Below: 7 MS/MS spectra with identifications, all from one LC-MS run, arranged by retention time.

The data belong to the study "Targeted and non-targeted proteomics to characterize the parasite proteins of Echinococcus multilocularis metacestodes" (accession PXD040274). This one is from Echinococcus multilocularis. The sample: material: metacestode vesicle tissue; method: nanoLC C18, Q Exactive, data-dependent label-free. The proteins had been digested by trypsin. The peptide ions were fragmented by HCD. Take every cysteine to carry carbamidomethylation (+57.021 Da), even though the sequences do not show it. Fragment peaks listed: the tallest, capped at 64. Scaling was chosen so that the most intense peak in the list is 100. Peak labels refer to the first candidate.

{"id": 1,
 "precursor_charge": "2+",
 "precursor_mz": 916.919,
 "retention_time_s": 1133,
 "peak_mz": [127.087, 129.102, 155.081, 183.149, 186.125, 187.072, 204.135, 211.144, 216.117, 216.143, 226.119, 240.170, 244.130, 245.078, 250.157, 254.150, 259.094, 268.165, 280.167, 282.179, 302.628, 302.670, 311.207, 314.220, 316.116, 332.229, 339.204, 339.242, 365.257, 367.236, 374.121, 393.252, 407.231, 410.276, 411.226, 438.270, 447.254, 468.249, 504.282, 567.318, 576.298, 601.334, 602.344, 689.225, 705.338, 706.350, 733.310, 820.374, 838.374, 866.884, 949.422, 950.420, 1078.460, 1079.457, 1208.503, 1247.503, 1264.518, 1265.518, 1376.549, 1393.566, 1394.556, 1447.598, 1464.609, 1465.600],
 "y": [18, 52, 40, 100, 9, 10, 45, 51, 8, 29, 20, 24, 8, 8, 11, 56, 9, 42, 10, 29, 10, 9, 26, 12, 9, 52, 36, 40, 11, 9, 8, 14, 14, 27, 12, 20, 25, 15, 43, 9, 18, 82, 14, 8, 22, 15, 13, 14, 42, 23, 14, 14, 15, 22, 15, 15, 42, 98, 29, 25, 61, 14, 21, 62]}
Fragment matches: 204.135 = y_2 +GK; 332.229 = y_3 +K; 447.254 = y_4 +D; 576.298 = y_5 +E; 705.338 = y_6 +E; 820.374 = y_7 +D; 949.422 = y_8 +E; 1078.460 = y_9 +E; 1264.518 = y_11 +GE; 1393.566 = y_12 +E; 1464.609 = y_13 +A; 254.150 = b_3 +VGP; 367.236 = b_4 +L; 438.270 = b_5 +A; 567.318 = b_6 +E; 186.125 = y_2-H2O; 314.220 = y_3-H2O; 1247.503 = y_11-NH3; 1376.549 = y_12-NH3; 1447.598 = y_13-NH3; 129.102 = a_2; 339.242 = a_4; 410.276 = a_5; 268.165 = GPL internal; 282.179 = PLA internal; 316.116 = EGE internal; 339.204 = GPLA internal; 374.121 = EED internal; 411.226 = PLAE internal; 468.249 = PLAEG internal; 950.420 = y_8 M+1; 1079.457 = y_9 M+1; 1265.518 = y_11 M+1; 1465.600 = y_13 M+1
Ranking:
1. VGPLAEGEEEDEEDKGK via the M+2 peak | 0.99
Mods: none
Formula: C75H119N19O34
Monoisotopic mass: 1829.8167 Da
Intensity explained: 56%
Taxon: Echinococcus multilocularis
Order not shown by the fragments: V1-P3, G7-E8, G16-K17

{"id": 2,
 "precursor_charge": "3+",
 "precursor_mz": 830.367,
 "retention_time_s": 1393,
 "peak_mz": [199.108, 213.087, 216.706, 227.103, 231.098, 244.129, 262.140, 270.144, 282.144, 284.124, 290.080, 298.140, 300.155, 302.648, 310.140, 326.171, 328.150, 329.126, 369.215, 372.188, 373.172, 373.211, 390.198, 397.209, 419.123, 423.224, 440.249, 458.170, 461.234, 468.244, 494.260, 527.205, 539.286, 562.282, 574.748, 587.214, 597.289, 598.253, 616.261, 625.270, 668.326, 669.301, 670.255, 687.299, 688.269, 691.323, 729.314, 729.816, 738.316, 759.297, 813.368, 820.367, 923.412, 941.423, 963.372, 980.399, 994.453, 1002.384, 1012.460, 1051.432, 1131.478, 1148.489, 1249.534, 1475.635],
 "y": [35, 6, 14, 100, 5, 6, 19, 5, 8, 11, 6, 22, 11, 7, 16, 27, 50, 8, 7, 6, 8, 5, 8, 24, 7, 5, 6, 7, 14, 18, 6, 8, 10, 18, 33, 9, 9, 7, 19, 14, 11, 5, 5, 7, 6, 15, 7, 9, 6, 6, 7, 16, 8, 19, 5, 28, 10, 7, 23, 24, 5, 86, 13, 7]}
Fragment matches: 262.140 = y_2 +DK; 390.198 = y_3 +Q; 461.234 = y_4 +A; 562.282 = y_5 +T; 691.323 = y_6 +E; 820.367 = y_7 +E; 980.399 = y_8 +C; 1051.432 = y_9 +A; 1148.489 = y_10 +P; 574.748 = y_10++; 1249.534 = y_11 +T; 625.270 = y_11++; 1475.635 = y_13 +PE; 738.316 = y_13++; 298.140 = b_3 +APE; 397.209 = b_4 +V; 468.244 = b_5 +A; 539.286 = b_6 +A; 668.326 = b_7 +E; 941.423 = b_10 +TDG; 1012.460 = b_11 +A; 244.129 = y_2-H2O; 372.188 = y_3-H2O; 373.172 = y_3-NH3; 963.372 = y_8-NH3; 616.261 = y_11-H2O++; 729.314 = y_13-H2O++; 729.816 = y_13-NH3++; 923.412 = b_10-H2O; 994.453 = b_11-H2O; 270.144 = a_3; 369.215 = a_4; 440.249 = a_5; 199.108 = TP internal; 213.087 = ET-H2O internal; 227.103 = PE internal; 231.098 = ET internal; 282.144 = EVA-H2O internal; 290.080 = CE internal; 300.155 = EVA internal; 310.140 = PET-H2O internal; 326.171 = PEV internal; 328.150 = PET internal; 329.126 = PAC internal; 419.123 = CEE internal; 458.170 = PACE internal; 587.214 = PACEE internal; 597.289 = PEVAAE internal
Ranking:
1. APEVAAETDGAPETPACEETAQDK via the M+2 peak | 0.99
Mods: only the fixed ones
Formula: C101H159N27O44S
Monoisotopic mass: 2486.0755 Da
Intensity explained: 88%
Taxon: Echinococcus multilocularis
Order not shown by the fragments: A1-E3, T8-G10, P12-E13, D23-K24

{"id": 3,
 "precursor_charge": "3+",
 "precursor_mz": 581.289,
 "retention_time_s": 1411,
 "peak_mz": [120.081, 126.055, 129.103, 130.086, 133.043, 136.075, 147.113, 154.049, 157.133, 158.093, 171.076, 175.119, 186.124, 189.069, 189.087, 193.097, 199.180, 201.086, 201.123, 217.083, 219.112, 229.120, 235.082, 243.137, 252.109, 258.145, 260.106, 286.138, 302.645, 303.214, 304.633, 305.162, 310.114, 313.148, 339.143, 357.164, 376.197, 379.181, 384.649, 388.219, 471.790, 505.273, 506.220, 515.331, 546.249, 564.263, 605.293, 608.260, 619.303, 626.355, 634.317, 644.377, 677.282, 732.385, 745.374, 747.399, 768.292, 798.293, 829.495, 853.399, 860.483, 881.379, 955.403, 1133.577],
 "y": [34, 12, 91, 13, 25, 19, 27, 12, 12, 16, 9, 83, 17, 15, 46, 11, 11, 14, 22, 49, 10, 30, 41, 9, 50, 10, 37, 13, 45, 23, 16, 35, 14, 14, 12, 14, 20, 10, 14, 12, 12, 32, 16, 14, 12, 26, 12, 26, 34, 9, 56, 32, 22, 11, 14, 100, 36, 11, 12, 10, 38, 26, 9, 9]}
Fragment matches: 147.113 = y_1 +K; 303.214 = y_2 +R; 505.273 = y_4 +SD; 634.317 = y_5 +E; 747.399 = y_6 +L; 860.483 = y_7 +I; 745.374 = y_12++; 252.109 = b_2 +NH; 608.260 = b_5 +PMQ; 304.633 = b_5++; 768.292 = b_6 +C; 384.649 = b_6++; 881.379 = b_7 +L; 129.103 = y_1-H2O; 130.086 = y_1-NH3; 235.082 = b_2-NH3; 133.043 = immonium C(cam)
Ranking:
1. NHPMQCLILESDRK via the M+1 peak | 0.99
Mods: only the fixed ones
Formula: C72H121N23O23S2
Monoisotopic mass: 1739.8447 Da
Intensity explained: 41%
Taxon: Echinococcus multilocularis
Order not shown by the fragments: N1-H2, P3-Q5, S11-D12

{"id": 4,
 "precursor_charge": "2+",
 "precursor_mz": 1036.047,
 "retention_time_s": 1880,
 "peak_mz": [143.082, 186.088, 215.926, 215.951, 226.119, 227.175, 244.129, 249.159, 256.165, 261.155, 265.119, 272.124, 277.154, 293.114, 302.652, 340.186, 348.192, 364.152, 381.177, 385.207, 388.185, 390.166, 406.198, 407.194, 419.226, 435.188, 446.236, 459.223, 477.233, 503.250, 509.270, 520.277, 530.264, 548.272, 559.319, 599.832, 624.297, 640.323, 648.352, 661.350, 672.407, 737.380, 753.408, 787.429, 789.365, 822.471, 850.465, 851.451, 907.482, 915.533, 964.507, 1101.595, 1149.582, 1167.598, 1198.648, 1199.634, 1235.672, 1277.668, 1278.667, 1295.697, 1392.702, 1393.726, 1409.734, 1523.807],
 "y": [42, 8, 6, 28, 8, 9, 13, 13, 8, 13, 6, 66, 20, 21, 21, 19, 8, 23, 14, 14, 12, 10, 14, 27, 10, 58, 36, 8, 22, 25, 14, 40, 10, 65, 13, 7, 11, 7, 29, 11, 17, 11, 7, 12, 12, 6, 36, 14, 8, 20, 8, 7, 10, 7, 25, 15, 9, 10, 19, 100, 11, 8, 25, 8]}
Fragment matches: 261.155 = y_2 +NK; 446.236 = y_4 +GQ; 559.319 = y_5 +I; 672.407 = y_6 +L; 787.429 = y_7 +D; 915.533 = y_8 +K; 1101.595 = y_10 +AD; 1198.648 = y_11 +P; 599.832 = y_11++; 1295.697 = y_12 +P; 648.352 = y_12++; 1409.734 = y_13 +N; 964.507 = y_17++; 143.082 = b_2 +AA; 272.124 = b_3 +E; 435.188 = b_4 +Y; 548.272 = b_5 +L; 661.350 = b_6 +I; 1277.668 = y_12-H2O; 1278.667 = y_12-NH3; 1392.702 = y_13-NH3; 753.408 = y_14-NH3++; 530.264 = b_5-H2O; 244.129 = a_3; 407.194 = a_4; 520.277 = a_5; 186.088 = GQ internal; 227.175 = LI internal; 249.159 = YL-CO internal; 265.119 = EY-CO internal; 277.154 = YL internal; 293.114 = EY internal; 364.152 = AEY internal; 381.177 = PPAD internal; 388.185 = EYL-H2O internal; 406.198 = EYL internal; 477.233 = AEYL internal; 509.270 = PPADK internal; 624.297 = PPADKD internal
Ranking:
1. AAEYLINPPADKDLIGQNK via the M+1 peak | 0.99
Mods: none
Formula: C92H148N24O30
Monoisotopic mass: 2069.0793 Da
Intensity explained: 74%
Taxon: Echinococcus multilocularis
Order not shown by the fragments: A10-D11, G16-Q17, N18-K19

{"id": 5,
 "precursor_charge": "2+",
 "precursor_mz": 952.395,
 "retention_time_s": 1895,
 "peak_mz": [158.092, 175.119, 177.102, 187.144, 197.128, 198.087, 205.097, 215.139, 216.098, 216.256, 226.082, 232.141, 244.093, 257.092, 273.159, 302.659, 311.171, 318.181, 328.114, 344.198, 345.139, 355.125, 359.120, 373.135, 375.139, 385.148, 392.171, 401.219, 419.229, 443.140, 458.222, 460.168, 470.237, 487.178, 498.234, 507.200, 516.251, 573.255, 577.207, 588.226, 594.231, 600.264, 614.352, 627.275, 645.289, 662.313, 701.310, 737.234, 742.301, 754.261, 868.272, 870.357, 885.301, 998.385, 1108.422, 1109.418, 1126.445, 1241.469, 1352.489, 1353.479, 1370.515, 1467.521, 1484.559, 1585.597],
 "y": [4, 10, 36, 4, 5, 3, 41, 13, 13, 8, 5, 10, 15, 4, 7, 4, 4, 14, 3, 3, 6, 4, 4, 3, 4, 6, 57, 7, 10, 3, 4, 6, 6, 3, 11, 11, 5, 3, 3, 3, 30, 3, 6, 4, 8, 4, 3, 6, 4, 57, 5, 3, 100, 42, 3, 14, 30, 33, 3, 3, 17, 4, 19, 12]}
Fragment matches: 175.119 = y_1 +R; 232.141 = y_2 +G; 392.171 = y_3 +C; 507.200 = y_4 +D; 594.231 = y_5 +S; 754.261 = y_6 +C; 885.301 = y_7 +M; 998.385 = y_8 +I; 1126.445 = y_9 +Q; 1241.469 = y_10 +D; 1370.515 = y_11 +E; 1484.559 = y_12 +N; 1585.597 = y_13 +T; 205.097 = b_2 +GF; 318.181 = b_3 +L; 419.229 = b_4 +T; 662.313 = b_6 +NE; 158.092 = y_1-NH3; 577.207 = y_5-NH3; 737.234 = y_6-NH3; 868.272 = y_7-NH3; 1109.418 = y_9-NH3; 1353.479 = y_11-NH3; 1467.521 = y_12-NH3; 401.219 = b_4-H2O; 516.251 = b_5-NH3; 645.289 = b_6-NH3; 177.102 = a_2; 187.144 = LT-CO internal; 197.128 = LT-H2O internal; 198.087 = TN-H2O internal; 215.139 = LT internal; 216.098 = TN internal; 226.082 = NE-H2O internal; 244.093 = NE internal; 345.139 = TNE internal; 355.125 = EDQ-H2O internal; 359.120 = NED internal; 373.135 = EDQ internal; 458.222 = LTNE internal; 460.168 = TNED internal; 487.178 = NEDQ internal
Ranking:
1. GFLTNEDQIMCSDCGR via the M+1 peak | 0.99
Mods: only the fixed ones
Formula: C75H119N23O29S3
Monoisotopic mass: 1901.7706 Da
Intensity explained: 87%
Taxon: Echinococcus multilocularis
Order not shown by the fragments: G1-F2

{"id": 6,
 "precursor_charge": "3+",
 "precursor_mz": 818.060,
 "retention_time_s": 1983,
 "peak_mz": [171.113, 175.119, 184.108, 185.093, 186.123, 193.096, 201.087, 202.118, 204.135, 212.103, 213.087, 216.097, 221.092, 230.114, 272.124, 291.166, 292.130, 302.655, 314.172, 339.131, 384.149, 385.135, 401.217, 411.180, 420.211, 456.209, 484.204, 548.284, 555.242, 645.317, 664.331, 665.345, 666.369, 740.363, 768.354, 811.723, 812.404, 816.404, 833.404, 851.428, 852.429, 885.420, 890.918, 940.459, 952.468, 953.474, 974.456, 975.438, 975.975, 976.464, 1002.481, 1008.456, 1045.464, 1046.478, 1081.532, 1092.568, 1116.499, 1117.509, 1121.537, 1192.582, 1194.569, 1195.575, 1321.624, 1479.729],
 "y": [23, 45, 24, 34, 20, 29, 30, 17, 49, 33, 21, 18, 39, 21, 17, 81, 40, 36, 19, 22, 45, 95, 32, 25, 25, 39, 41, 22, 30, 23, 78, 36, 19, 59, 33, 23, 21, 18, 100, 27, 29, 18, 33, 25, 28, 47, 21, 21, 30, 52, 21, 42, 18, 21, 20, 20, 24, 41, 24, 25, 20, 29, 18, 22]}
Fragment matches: 204.135 = y_2 +GK; 291.166 = y_3 +S; 420.211 = y_4 +E; 664.331 = y_6 +PF; 1479.729 = y_13; 740.363 = y_13++; 833.404 = y_14++ +W; 890.918 = y_15++ +D; 940.459 = y_16++ +V; 975.975 = y_17++ +A; 230.114 = b_2 +QT; 186.123 = y_2-H2O; 1121.537 = y_10-H2O; 212.103 = b_2-H2O; 213.087 = b_2-NH3; 384.149 = b_4-H2O; 385.135 = b_4-NH3; 484.204 = b_5-NH3; 555.242 = b_6-NH3; 768.354 = b_8-H2O; 885.420 = b_16-H2O++; 202.118 = a_2; 811.723 = prec-H2O+++; 171.113 = VA internal; 185.093 = PS internal; 272.124 = GDV internal; 292.130 = YQ internal
Ranking:
1. QTGDVAVDWPSRPSYQPFESGK via the M+1 peak | 0.90
Mods: none
Formula: C109H159N29O36
Monoisotopic mass: 2450.1503 Da
Intensity explained: 50%
Taxon: Echinococcus multilocularis
Order not shown by the fragments: Q1-T2, G3-V5, P10-Q16, P17-F18, G21-K22

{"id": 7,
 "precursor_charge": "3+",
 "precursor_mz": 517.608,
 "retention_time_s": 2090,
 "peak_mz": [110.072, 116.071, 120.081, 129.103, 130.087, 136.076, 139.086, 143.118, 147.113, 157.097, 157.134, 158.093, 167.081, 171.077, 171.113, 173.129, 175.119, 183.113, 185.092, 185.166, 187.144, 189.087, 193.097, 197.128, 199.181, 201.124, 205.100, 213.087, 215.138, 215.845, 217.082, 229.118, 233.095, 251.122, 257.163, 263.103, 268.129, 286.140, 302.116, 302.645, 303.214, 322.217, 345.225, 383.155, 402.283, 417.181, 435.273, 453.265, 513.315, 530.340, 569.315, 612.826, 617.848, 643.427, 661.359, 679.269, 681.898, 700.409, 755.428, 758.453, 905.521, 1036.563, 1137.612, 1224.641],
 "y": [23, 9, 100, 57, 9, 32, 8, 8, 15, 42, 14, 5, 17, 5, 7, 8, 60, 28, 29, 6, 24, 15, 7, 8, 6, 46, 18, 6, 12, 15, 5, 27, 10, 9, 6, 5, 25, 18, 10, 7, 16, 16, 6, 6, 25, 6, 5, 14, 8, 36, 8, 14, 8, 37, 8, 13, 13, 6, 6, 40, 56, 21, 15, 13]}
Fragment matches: 175.119 = y_1 +R; 303.214 = y_2 +K; 402.283 = y_3 +V; 530.340 = y_4 +Q; 643.427 = y_5 +I; 322.217 = y_5++; 758.453 = y_6 +D; 905.521 = y_7 +F; 453.265 = y_7++; 1036.563 = y_8 +M; 1137.612 = y_9 +T; 569.315 = y_9++; 1224.641 = y_10 +S; 612.826 = y_10++; 229.118 = b_2 +ID; 158.093 = y_1-NH3; 513.315 = y_4-NH3; 257.163 = y_4-NH3++; 201.124 = a_2; 157.097 = PS-CO internal; 167.081 = PS-H2O internal; 171.077 = ST-H2O internal; 185.092 = PS internal; 189.087 = ST internal; 205.100 = TM-CO internal; 213.087 = DP internal; 233.095 = TM internal; 263.103 = FD internal; 268.129 = PST-H2O internal; 286.140 = PST internal; 417.181 = PSTM internal; 120.081 = immonium F
Ranking:
1. IDPSTMFDIQVKR via the M+1 peak | 0.99
Mods: none
Formula: C68H112N18O21S
Monoisotopic mass: 1548.7970 Da
Intensity explained: 66%
Taxon: Echinococcus multilocularis
Order not shown by the fragments: I1-D2